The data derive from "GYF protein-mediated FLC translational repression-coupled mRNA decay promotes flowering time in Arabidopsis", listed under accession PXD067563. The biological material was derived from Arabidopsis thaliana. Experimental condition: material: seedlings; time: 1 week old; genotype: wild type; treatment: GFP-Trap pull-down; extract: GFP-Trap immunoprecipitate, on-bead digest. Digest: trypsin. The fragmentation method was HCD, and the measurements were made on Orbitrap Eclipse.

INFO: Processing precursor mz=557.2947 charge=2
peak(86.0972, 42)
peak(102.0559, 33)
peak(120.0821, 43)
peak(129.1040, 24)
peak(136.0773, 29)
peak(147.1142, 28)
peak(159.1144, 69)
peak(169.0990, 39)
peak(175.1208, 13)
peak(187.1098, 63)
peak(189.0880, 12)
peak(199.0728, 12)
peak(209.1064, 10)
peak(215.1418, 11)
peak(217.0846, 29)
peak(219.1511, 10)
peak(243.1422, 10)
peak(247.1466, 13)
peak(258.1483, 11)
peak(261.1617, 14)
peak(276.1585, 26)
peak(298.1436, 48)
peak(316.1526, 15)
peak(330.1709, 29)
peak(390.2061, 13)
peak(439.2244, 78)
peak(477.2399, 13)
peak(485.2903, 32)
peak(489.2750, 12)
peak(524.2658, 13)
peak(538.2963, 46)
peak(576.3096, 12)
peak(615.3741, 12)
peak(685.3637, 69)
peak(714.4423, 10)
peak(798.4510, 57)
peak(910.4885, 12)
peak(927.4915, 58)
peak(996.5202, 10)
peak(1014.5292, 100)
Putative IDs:
- VSELFVYEK: 99%
Formula: C53H80N10O16
Cleavages seen: 8 of 8
Observed mass: 1112.575 Da
Assigned peaks:
peak(86.0972, 42) (immonium L/I)
peak(102.0559, 33) (immonium E)
peak(120.0821, 43) (immonium F)
peak(129.1040, 24) (y1-H2O)
peak(136.0773, 29) (immonium Y)
peak(147.1142, 28) (y1)
peak(159.1144, 69) (a2)
peak(169.0990, 39) (b2-H2O)
peak(175.1208, 13) (none)
peak(187.1098, 63) (b2)
peak(189.0880, 12) (internal-SE-CO)
peak(199.0728, 12) (internal-SE-H2O)
peak(209.1064, 10) (none)
peak(215.1418, 11) (none)
peak(217.0846, 29) (internal-SE)
peak(219.1511, 10) (internal-FV-CO)
peak(243.1422, 10) (none)
peak(247.1466, 13) (internal-FV)
peak(258.1483, 11) (y2-H2O)
peak(261.1617, 14) (internal-LF)
peak(276.1585, 26) (y2)
peak(298.1436, 48) (b3-H2O)
peak(316.1526, 15) (b3)
peak(330.1709, 29) (internal-SEL)
peak(390.2061, 13) (internal-ELF)
peak(439.2244, 78) (y3)
peak(477.2399, 13) (internal-SELF)
peak(485.2903, 32) (none)
peak(489.2750, 12) (internal-ELFV)
peak(524.2658, 13) (none)
peak(538.2963, 46) (y4)
peak(576.3096, 12) (b5)
peak(615.3741, 12) (none)
peak(685.3637, 69) (y5)
peak(714.4423, 10) (none)
peak(798.4510, 57) (y6)
peak(910.4885, 12) (none)
peak(927.4915, 58) (y7)
peak(996.5202, 10) (y8-H2O)
peak(1014.5292, 100) (y8)